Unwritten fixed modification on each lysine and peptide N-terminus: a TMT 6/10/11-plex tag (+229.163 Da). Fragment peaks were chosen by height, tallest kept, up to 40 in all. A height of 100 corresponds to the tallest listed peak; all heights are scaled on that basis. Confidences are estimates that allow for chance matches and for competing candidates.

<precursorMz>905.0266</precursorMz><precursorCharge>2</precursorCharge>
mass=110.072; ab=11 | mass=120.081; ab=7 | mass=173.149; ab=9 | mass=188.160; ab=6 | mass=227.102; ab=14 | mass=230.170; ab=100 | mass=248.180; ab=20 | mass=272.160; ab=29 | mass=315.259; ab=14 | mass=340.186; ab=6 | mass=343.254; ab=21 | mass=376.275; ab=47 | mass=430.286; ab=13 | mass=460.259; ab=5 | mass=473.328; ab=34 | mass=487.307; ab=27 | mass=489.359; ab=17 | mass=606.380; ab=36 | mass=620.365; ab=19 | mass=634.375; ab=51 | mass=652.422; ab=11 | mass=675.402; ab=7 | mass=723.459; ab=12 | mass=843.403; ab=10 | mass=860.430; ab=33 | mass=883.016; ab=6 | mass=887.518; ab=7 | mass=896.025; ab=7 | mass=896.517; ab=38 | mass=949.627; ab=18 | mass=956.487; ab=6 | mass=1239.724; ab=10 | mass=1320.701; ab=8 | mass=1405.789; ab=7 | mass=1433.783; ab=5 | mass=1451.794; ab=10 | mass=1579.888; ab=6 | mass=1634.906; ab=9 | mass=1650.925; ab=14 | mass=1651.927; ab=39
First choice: TEREDLIAYLK
Reliability: 0.99
Modifications: only the fixed ones | Calculated monoisotopic mass: 1808.0449 Da | Mass error: -3.5 ppm | Share of listed intensity explained: 44% | From protein: Cytochrome c (CYCS, P00004) | Residues: 90-100 | Taxon: Equus caballus | Stretches of unproven order: T1-E2, R3-D5
Peak identities: 376.275 (y1) | 489.359 (y2) | 652.422 (y3) | 723.459 (y4) | 949.627 (y6) | 675.402 (y9(2+)) | 460.259 (b2) | 860.430 (b5) | 1320.701 (b9) | 1433.783 (b10) | 843.403 (b5-NH3) | 956.487 (b6-NH3) | 1405.789 (a10) | 896.025 (precursor-H2O(2+)) | 896.517 (precursor-NH3(2+)) | 230.170 (tag ion)

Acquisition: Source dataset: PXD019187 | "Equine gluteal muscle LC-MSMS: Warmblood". The sample was prepared from Equus caballus. The sample: strain: Warmblood; material: gluteus medius muscle; mixed groups: myofibrillar myopathy and control horses in one TMT10 set; extract: RIPA buffer protein extract, tryptic peptides. The peptides result from digestion with trypsin. Which instrument? Q Exactive HF.